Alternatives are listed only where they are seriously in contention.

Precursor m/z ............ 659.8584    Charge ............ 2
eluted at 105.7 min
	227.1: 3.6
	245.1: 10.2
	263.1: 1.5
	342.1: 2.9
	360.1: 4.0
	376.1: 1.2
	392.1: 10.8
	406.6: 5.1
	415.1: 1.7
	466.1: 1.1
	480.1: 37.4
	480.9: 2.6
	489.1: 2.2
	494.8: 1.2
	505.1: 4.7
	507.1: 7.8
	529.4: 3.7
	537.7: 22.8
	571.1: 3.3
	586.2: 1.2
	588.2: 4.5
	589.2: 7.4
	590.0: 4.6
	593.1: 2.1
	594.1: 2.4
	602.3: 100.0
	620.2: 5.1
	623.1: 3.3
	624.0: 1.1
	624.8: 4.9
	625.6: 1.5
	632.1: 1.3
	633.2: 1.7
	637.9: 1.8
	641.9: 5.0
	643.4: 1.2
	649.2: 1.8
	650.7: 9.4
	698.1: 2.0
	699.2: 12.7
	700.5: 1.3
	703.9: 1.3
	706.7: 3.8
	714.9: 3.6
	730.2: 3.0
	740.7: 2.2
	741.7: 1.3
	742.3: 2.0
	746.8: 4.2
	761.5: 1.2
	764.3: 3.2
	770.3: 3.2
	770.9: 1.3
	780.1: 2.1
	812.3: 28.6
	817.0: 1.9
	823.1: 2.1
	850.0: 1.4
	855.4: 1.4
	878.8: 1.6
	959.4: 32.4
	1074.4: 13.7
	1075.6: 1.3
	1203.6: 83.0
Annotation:
245.1  y2
360.1  y3
507.1  y4
620.2  y5
571.1  b3
699.2  b4
812.3  b5
959.4  b6
1074.4  b7
1203.6  b8
227.1  y2-H2O
342.1  y3-H2O
489.1  y4-H2O
730.2  y6-H2O
650.7  precursor-H2O++
1075.6  b7 13C
Rank 1: (+229.16)-LDLQLFDEP
Estimated confidence: 0.99
PTMs: a TMT 6/10/11-plex tag on the N-terminus
Formula: C58[13C]4H96N11[15N]O19
Calculated mass: 1317.7019 Da
From protein: Intersectin-1 (Itsn1, Q9Z0R4)
Protein positions: 1706-1714
Protein's organism: Mus musculus

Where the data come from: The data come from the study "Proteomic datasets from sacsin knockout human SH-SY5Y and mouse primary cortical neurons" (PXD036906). Source organism: Mus musculus. Lysates acetone precipitated, reduced, alkylated, trypsin digested, TMT labelled and mixed, high pH reversed-phase fractionated into 24 concatenated fractions; nanoLC C18 on Orbitrap Fusion Lumos in SPS-MS3 mode. The proteins were cleaved with trypsin. MS2 fragmentation method: CID. The fragment scans are low resolution (about ±0.5 m/z).